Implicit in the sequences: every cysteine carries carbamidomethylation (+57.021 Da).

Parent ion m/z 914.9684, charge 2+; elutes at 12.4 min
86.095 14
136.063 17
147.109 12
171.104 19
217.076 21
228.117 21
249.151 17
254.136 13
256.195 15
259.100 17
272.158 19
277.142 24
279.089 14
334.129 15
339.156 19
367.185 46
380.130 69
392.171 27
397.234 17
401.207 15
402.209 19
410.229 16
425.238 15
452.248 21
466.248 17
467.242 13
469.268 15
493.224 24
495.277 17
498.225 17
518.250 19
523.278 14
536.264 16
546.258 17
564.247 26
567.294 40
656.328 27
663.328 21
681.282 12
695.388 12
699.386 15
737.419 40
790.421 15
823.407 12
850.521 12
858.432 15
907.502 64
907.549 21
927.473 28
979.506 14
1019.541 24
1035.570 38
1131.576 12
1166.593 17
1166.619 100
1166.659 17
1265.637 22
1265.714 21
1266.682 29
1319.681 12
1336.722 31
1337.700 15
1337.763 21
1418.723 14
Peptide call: TDYLAVMQGLGLTVGYK - high, 90%
Molecular formula: C83H133N19O25S; Monoisotopic mass: 1827.9441 Da; Bond coverage: 6 of 16; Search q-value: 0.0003; Neutral mass: 1827.922 Da
Identified fragments:
y7: 737.419
y9: 907.502
y10: 1035.570
y11: 1166.619
y12: 1265.714
y13: 1336.722
b4: 493.224
b6: 663.328
y13-NH3: 1319.681
b5-H2O: 546.258
GLT internal: 272.158
imm. L/I: 86.095

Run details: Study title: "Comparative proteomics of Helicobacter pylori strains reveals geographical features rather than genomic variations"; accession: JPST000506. Sample conditions: organism: Helicobacter pylori. Digestion of the proteins employed trypsin.